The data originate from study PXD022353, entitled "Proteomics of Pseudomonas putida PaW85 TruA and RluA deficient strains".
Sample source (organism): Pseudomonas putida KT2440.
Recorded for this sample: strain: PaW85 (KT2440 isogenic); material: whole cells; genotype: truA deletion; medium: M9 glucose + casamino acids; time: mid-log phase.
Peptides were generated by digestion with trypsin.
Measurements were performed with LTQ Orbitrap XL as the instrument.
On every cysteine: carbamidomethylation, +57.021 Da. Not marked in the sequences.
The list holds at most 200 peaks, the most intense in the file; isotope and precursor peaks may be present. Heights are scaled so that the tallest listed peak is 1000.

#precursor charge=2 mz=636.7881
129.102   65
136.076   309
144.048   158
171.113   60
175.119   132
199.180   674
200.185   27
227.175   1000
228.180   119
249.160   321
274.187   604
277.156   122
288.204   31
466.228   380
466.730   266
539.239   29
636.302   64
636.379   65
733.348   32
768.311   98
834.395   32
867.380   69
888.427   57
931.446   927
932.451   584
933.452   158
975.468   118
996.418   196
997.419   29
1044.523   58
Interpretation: YLEVNDGFCR
Conf.: confident, 99%
Not ruled out: none in contention
Modifications: only the fixed ones
Chemical formula: C55H81N15O18S
Theoretical neutral mass: 1271.5605 Da
Mass error: +0.9 ppm
Bond coverage: 5 of 9
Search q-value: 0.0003
Protein: PAS/PAC/GAF sensor-containing diguanylate cyclase/phosphodiesterase (PP_1983, Q88LF0)
Location: 560-569
Species: Pseudomonas putida
Measured neutral mass: 1271.562 Da
Stretches of unproven order: Y1-L2, N5-D6, G7-C9
Annotated peaks:
* 136.076 = Y immonium
* 175.119 = y1
* 249.160 = a2
* 277.156 = b2
* 539.239 = y4
* 768.311 = y6
* 867.380 = y7
* 996.418 = y8
* 997.419 = y8 isotope